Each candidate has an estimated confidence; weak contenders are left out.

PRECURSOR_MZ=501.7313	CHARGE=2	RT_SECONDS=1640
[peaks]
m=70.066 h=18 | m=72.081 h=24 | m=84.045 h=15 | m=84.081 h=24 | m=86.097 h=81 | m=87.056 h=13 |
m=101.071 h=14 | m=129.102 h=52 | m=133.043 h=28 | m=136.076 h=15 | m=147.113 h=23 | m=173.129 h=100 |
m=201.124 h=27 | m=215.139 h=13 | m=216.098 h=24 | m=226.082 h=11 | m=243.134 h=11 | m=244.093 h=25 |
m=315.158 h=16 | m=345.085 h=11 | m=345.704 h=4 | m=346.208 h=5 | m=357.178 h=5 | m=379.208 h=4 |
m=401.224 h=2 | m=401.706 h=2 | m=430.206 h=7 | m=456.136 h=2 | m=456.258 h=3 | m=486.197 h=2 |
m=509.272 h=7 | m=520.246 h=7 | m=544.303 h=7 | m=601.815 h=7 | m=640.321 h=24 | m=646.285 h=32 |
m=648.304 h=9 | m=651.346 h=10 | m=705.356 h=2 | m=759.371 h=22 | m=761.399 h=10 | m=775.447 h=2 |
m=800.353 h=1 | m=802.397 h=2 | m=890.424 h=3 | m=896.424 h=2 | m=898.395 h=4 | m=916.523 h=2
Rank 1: no reliable match
Precursor neutral mass: 1001.448 Da

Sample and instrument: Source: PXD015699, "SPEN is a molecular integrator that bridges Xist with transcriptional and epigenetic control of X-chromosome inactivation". Sample: Mus musculus. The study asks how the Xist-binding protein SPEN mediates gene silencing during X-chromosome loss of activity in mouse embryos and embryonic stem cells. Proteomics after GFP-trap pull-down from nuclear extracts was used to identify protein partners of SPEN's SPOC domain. Cleavage enzyme: trypsin. The instrument was Q Exactive HF-X, and the fragmentation method was HCD.